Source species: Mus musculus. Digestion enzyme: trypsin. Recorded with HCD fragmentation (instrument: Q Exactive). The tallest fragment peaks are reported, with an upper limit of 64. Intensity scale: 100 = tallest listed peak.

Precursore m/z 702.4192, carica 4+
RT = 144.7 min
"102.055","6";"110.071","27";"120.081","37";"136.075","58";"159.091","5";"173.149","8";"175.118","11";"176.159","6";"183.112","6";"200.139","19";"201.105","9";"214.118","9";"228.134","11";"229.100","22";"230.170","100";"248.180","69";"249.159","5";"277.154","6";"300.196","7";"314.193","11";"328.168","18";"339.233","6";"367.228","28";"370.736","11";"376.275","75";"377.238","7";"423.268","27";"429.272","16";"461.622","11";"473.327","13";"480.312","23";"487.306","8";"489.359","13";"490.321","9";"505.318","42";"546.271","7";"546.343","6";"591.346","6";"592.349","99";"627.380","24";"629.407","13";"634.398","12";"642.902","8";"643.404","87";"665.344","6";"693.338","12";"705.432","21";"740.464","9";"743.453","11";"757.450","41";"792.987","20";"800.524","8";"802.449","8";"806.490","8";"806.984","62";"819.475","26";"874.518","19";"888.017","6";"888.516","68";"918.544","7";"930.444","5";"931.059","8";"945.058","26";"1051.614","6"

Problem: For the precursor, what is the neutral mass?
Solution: Evaluating 4 × (m/z − 1.00728) gives 2805.648 Da.

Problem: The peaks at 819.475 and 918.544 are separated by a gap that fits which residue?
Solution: The spacing comes out at 99.069. That corresponds to valine (V), residue mass 99.068.

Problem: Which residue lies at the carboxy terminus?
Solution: K, that is, lysine.

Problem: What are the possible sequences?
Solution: (tmt)-HLFLTSK(tmt)PMVYLVNLSEK(tmt)
Match confidence: 99%
Other possibilities: none

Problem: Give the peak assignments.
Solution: tag ion (230.170) | y3 (592.349) | b7 2+ (643.404) | y1 (376.275) | b11 2+ (888.516) | b10 2+ (806.984) | Y immonium (136.075) | y2 (505.318) | b9 2+ (757.450) | F immonium (120.081) | b1 (367.228) | H immonium (110.071) | b12 2+ (945.058) | y5 (819.475) | b3 (627.380) | b2 (480.312) | int PM (229.100) | y4 (705.432) | int NL-CO (200.139) | int PMV (328.168) | b7 3+ (429.272) | b7-H2O 2+ (634.398) | b4 2+ (370.736) | int NL (228.134) | b3 2+ (314.193) | b8 3+ (461.622) | b4 (740.464) | int PM-CO (201.105) | int VN (214.118) | y2-H2O (487.306) | y5-NH3 (802.449) | y12-H2O 2+ (931.059) | y6 (918.544) | b14 2+ (1051.614) | E immonium (102.055) | int YL (277.154) | a1 (339.233) | int TSK(tmt) (546.343) | int YL-CO (249.159)